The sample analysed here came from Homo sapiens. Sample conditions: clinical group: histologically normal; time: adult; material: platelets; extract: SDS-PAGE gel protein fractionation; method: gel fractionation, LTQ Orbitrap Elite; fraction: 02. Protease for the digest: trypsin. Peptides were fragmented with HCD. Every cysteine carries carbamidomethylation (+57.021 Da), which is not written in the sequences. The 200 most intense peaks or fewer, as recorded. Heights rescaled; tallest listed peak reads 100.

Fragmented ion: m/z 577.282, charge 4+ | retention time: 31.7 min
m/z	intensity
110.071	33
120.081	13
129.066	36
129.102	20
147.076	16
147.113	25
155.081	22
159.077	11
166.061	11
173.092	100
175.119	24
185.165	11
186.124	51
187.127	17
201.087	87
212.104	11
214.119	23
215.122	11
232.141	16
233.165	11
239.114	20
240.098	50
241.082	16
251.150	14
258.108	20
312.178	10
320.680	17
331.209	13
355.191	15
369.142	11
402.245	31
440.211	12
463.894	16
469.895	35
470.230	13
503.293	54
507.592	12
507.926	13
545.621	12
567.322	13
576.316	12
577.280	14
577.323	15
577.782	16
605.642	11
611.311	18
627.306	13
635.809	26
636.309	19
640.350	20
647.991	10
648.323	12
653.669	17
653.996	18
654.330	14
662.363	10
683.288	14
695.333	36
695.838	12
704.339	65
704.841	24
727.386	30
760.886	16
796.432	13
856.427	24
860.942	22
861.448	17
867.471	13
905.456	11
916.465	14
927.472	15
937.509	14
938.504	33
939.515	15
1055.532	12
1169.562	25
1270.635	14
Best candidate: AQ(deam)EQQSLIHTNQAESHTAVGR
Estimated confidence: 98%
Modified residues: deamidation on Q2 | Elemental formula: C94H152N32O36 | Calculated monoisotopic mass: 2305.1047 Da | Protein match: Multimerin-1 (MMRN1, Q13201) | Residues: 284-304 | Taxon: Homo sapiens | Neutral mass: 2305.099 Da | Order not fixed by the main ion series: A1-Q2, E3-Q5, S6-L7
Peak annotations: 110.071 = immonium H; 173.092 = a2; 175.119 = y1; 201.087 = b2; 214.119 = y6+++; 232.141 = y2; 239.114 = int HT; 240.098 = int EQ-H2O; 251.150 = int IH; 258.108 = int EQ; 320.680 = y6++; 331.209 = y3; 355.191 = y7-H2O++; 402.245 = y4; 469.895 = y13+++; 470.230 = y13+++ isotope; 503.293 = y5; 507.592 = y14+++; 507.926 = y14+++ isotope; 577.280 = precursor++++; 627.306 = y12-NH3++; 635.809 = y12++; 636.309 = y12++ isotope; 640.350 = y6; 695.333 = y13-H2O++; 695.838 = y13-H2O++ isotope; 704.339 = y13++; 704.841 = y13++ isotope; 727.386 = y7; 760.886 = y14++; 856.427 = y8; 860.942 = y16++; 861.448 = y16++ isotope; 916.465 = y17-NH3++; 927.472 = y9; 1055.532 = y10; 1169.562 = y11